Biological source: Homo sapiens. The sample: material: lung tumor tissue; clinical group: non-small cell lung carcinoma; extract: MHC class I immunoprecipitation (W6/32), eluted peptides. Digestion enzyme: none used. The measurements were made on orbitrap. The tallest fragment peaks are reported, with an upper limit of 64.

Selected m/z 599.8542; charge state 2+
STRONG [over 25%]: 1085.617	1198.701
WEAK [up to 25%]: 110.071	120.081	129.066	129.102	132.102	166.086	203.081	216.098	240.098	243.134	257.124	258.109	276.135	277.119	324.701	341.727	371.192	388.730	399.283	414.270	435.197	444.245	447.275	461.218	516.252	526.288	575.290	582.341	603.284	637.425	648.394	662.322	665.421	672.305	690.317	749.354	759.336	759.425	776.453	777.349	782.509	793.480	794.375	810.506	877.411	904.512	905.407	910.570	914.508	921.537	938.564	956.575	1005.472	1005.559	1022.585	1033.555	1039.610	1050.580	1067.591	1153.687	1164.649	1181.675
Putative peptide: KRRLQQQEL
ID confidence: confident, 99%
Modified residues: none
Chemical formula: C50H91N19O15
Calculated mass: 1197.6942 Da
Explained intensity: 43%
Bond coverage: 5 of 8
From protein: Kinesin-like protein KIF2A (KIF2A, O00139)
Location: 172-180
Species: Homo sapiens
Neutral mass: 1197.694 Da
Fragment matches: y1 at 132.102, y7 at 914.508, b5²⁺ at 341.727, b6 at 810.506, b7 at 938.564, y2-H2O at 243.134, y3-H2O at 371.192, b5-NH3 at 665.421, b6-NH3 at 793.480, b7-NH3 at 921.537, b8-NH3 at 1050.580, a6 at 782.509, a7 at 910.570, precursor at 1198.701